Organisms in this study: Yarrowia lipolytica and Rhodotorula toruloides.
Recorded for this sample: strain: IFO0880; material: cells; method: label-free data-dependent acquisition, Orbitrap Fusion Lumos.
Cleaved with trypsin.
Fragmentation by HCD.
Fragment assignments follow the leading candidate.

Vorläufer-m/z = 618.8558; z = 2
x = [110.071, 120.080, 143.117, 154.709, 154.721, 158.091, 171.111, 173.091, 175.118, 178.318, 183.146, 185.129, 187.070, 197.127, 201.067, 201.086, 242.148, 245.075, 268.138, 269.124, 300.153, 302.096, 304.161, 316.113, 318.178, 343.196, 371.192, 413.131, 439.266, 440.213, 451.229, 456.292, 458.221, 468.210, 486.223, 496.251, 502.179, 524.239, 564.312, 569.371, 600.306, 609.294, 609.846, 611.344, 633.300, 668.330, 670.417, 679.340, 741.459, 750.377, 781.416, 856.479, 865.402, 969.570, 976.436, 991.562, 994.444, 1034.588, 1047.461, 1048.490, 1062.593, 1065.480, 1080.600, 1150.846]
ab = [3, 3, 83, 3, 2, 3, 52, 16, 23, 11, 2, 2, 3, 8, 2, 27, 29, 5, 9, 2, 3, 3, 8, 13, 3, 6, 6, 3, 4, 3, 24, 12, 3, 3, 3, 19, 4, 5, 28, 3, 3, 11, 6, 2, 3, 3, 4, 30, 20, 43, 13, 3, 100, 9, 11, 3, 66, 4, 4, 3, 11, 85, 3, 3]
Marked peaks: 158.091 -> y1-17, 175.118 -> y1, 268.138 -> b2, 439.266 -> y4-17, 456.292 -> y4, 496.251 -> b4, 569.371 -> y5, 609.846 -> parent-18^2+, 668.330 -> b6, 670.417 -> y6, 741.459 -> y7, 781.416 -> b7, 856.479 -> y8, 969.570 -> y9, 991.562 -> b9, 1034.588 -> a10, 1062.593 -> b10
Putative peptide: (pyro)-QRLDATIPLAR
Reliability: 0.99
Other candidates: -
Molecular formula: C54H93N17O16
Theoretical neutral mass: 1235.6986 Da
Mass error: -1.3 ppm
Cleavages seen: 8 of 10
Protein: U4/U6 snRNP-specific spliceosomal protein (AAT19DRAFT_11524, A0A2S9ZX13)
Likely interfering peptide: GLAEDADLFER [z=2] - 171.111 -> b2, 242.148 -> b3, 304.161 -> y2, 371.192 -> b4, 451.229 -> y3, 564.312 -> y4, 679.340 -> y5, 750.377 -> y6, 865.402 -> y7, 994.444 -> y8, 1065.480 -> y9